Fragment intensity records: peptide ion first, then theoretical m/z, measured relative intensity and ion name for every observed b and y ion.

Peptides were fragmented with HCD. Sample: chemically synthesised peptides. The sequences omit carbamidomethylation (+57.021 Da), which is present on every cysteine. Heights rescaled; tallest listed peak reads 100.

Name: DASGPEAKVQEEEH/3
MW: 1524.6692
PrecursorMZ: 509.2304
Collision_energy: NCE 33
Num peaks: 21
156.077 100 y1
187.071 79 b2
274.103 11 b3
285.119 21 y2
331.125 3 b4
336.135 1 y5^2
385.669 2 y6^2
414.162 8 y3
449.717 6 y7^2
485.235 21 y8^2
543.205 10 y4
549.757 14 y9^2
598.283 57 y10^2
626.794 46 y11^2
628.257 1 b7
670.310 59 y12^2
705.828 1 y13^2
770.332 17 y6
898.427 9 y7
969.464 9 y8
1098.506 4 y9

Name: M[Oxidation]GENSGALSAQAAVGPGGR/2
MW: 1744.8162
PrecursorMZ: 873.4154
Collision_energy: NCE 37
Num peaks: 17
175.119 29 y1
205.064 38 b2
334.107 29 b3
386.215 32 y4
443.236 100 y5
542.299 26 y12^2
542.305 26 y6
613.342 25 y7
684.379 33 y8
812.437 31 y9
883.474 37 y10
970.506 94 y11
1083.591 64 y12
1154.628 15 y13
1211.649 39 y14
1298.681 30 y15
1412.724 19 y16

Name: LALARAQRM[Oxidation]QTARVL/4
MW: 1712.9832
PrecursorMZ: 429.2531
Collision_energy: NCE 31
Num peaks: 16
132.102 2 y1
185.128 9 b2
231.170 1 y2
387.271 1 y3
449.254 1 y11^3
458.309 2 y4
472.933 13 y12^3
495.779 1 y8^2
510.628 74 y13^3
528.303 3 b14^3
534.307 100 y14^3
559.356 2 y5
559.809 1 y9^2
595.327 2 y10^2
687.415 1 y6
834.450 1 y7

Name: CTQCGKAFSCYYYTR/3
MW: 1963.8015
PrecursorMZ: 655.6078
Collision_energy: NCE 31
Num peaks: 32
175.119 18 y1
262.086 33 b2
276.167 16 y2
301.650 2 y4^2
368.149 2 b6^2
383.182 3 y5^2
390.144 14 b3
403.668 6 b7^2
439.230 61 y3
463.197 20 y6^2
477.202 2 b8^2
506.713 5 y7^2
520.718 3 b9^2
550.175 6 b4
602.293 100 y4
607.196 3 b5
679.814 11 y10^2
708.324 30 y11^2
735.291 3 b6
765.357 88 y5
788.340 90 y12^2
806.328 13 b7
852.369 32 y13^2
902.893 28 y14^2
925.387 61 y6
953.397 8 b8
1012.419 88 y7
1040.429 3 b9
1159.488 47 y8
1200.459 3 b10
1230.525 45 y9
1415.641 8 y11

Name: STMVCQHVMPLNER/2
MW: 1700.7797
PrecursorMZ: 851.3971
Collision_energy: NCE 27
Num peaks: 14
175.119 19 y1
419.196 14 b4
628.341 100 y5
642.303 32 y10^2
642.799 16 b11^2
757.357 19 y12^2
759.382 98 y6
844.344 38 b7
858.450 48 y7
943.412 76 b8
995.509 54 y8
1074.453 58 b9
1123.568 11 y9
1283.598 41 y10

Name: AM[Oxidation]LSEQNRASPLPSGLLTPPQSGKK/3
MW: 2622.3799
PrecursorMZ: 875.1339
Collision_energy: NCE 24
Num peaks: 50
147.113 3 y1
219.080 20 b2
332.164 9 b3
332.229 2 y3
371.216 7 y7^2
419.196 3 b4
419.261 4 y4
421.740 3 y8^2
478.282 2 y9^2
509.243 2 b9^2
534.824 3 y10^2
548.238 4 b5
552.759 13 b10^2
563.335 3 y11^2
601.285 15 b11^2
606.851 1 y12^2
644.373 3 y6
655.377 100 y13^2
657.827 37 b12^2
706.354 5 b13^2
741.425 94 y7
749.870 6 b14^2
760.446 20 y15^2
778.380 16 b15^2
803.962 4 y16^2
834.922 38 b16^2
842.473 62 y8
891.464 24 b17^2
917.531 1 y18^2
941.988 24 b18^2
946.441 3 b8
955.557 28 y9
974.552 5 y19^2
990.515 1 b19^2
1017.478 6 b9
1038.582 7 y20^2
1068.641 6 y10
1103.103 6 y21^2
1104.510 22 b10
1125.663 9 y11
1146.619 17 y22^2
1203.161 15 y23^2
1212.695 7 y12
1309.747 44 y13
1314.647 53 b12
1422.832 1 y14
1519.884 2 y15
1555.753 1 b15
1668.837 2 b16
1882.969 2 b18

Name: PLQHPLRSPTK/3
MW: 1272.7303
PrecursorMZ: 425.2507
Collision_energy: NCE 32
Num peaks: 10
147.113 38 y1
211.144 14 b2
339.203 19 b3
399.745 44 y7^2
468.275 45 y8^2
476.262 15 b4
532.304 15 y9^2
588.846 36 y10^2
798.483 100 y7
935.542 15 y8

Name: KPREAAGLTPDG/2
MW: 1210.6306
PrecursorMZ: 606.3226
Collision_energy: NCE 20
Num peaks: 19
191.066 1 y2
226.155 2 b2
288.119 100 y3
389.167 18 y4
412.243 1 b8^2
462.767 25 b9^2
511.293 6 b10^2
511.299 6 b4
542.275 4 y11^2
559.272 1 y6
568.807 43 b11^2
582.336 1 b5
630.309 1 y7
653.373 3 b6
710.394 1 b7
823.478 16 b8
924.526 58 b9
986.490 1 y10
1083.543 3 y11

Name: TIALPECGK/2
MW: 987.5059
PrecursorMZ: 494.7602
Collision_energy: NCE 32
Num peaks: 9
147.113 35 y1
204.134 3 y2
215.139 53 b2
286.176 38 b3
295.634 6 y5^2
364.165 26 y3
590.260 100 y5
703.344 17 y6
774.381 64 y7

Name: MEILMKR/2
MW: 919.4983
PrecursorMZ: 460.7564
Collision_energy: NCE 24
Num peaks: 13
175.119 11 y1
261.090 94 b2
274.173 1 y4^2
303.214 8 y2
330.715 49 y5^2
374.174 25 b3
395.236 18 y6^2
434.254 34 y3
487.258 5 b4
547.338 71 y4
618.299 1 b5
660.423 100 y5
789.465 38 y6

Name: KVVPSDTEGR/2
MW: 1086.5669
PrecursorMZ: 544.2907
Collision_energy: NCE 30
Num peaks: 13
175.119 9 y1
228.171 3 b2
232.140 4 y2
327.239 24 b3
381.175 12 y7^2
430.709 17 y8^2
462.231 19 y4
577.258 8 y5
626.351 3 b6
664.290 11 y6
761.342 100 y7
860.411 41 y8
959.479 13 y9

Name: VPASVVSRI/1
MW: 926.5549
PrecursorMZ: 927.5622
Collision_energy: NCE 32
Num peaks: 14
197.128 9 b2
268.166 16 b3
288.203 7 y2
355.198 65 b4
375.235 10 y3
454.266 100 b5
474.303 8 y4
553.334 41 b6
573.372 4 y5
640.366 7 b7
660.404 6 y6
731.441 6 y7
796.468 72 b8
828.494 9 y8